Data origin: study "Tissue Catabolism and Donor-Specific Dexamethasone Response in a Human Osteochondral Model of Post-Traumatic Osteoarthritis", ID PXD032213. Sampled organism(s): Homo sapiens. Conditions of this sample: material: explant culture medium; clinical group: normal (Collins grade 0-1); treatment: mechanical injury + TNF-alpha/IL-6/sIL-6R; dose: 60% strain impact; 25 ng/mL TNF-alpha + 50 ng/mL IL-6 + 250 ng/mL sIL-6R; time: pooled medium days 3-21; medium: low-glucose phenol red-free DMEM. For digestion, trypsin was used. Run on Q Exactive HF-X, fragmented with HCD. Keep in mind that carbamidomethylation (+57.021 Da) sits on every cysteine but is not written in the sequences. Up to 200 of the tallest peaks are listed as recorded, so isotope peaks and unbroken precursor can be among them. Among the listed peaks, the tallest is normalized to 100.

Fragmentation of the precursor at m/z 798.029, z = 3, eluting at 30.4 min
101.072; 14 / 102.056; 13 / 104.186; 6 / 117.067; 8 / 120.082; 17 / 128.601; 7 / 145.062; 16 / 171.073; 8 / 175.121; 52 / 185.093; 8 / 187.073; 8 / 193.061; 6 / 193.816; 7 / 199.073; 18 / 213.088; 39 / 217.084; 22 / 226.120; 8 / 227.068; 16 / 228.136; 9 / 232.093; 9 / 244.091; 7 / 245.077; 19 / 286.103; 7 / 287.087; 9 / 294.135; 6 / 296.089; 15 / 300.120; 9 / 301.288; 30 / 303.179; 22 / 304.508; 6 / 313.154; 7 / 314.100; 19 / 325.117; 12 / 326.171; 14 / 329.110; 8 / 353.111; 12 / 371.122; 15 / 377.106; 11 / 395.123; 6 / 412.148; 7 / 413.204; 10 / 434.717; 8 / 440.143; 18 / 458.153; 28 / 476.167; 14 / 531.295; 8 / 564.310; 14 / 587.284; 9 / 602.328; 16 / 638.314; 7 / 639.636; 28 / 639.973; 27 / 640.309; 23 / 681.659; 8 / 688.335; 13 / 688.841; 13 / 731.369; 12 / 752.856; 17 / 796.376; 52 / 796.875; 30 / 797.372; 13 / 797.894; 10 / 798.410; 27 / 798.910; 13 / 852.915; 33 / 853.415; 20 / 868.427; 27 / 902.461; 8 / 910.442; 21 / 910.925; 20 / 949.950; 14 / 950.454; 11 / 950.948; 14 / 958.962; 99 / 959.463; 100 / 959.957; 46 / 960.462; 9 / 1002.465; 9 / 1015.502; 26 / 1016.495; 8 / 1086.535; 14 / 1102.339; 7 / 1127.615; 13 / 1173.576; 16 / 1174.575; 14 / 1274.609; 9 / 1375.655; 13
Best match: EDSGSPDLSETTSAFHEANLER (99%)
Mods: none
Measured neutral mass: 2391.065 Da
Annotated peaks: 959.463 = y17²⁺+i; 958.962 = y17²⁺; 796.376 = y14²⁺; 175.121 = y1; 959.957 = y17²⁺+2i; 213.088 = int. PD; 852.915 = y15²⁺; 796.875 = y14²⁺+i; 458.153 = b5-H2O; 868.427 = y7; 1015.502 = y8; 217.084 = a2; 910.442 = y16²⁺; 853.415 = y15²⁺+i; 245.077 = b2; 314.100 = b3-H2O; 120.082 = imm. F; 752.856 = y13²⁺; 1173.576 = y10; 602.328 = y5; 227.068 = b2-H2O; 145.062 = int. SG; 371.122 = b4-H2O; 950.948 = y17-H2O²⁺+2i; 476.167 = b5; 1174.575 = y10+i; 1086.535 = y9; 326.171 = int. PDL; 949.950 = y17-H2O²⁺; 797.372 = y14²⁺+2i; 1375.655 = y12; 688.841 = y12²⁺+i; 688.335 = y12²⁺; 102.056 = a1; 731.369 = y6; 950.454 = y17-H2O²⁺+i; 413.204 = int. SPDL; 228.136 = int. NL; 300.120 = int. SPD; 232.093 = int. SGS; 960.462 = y17²⁺+3i; 587.284 = y10²⁺; 1274.609 = y11; 1002.465 = y18²⁺; 531.295 = y4; 434.717 = y7²⁺; 185.093 = int. SP; 117.067 = int. SG-CO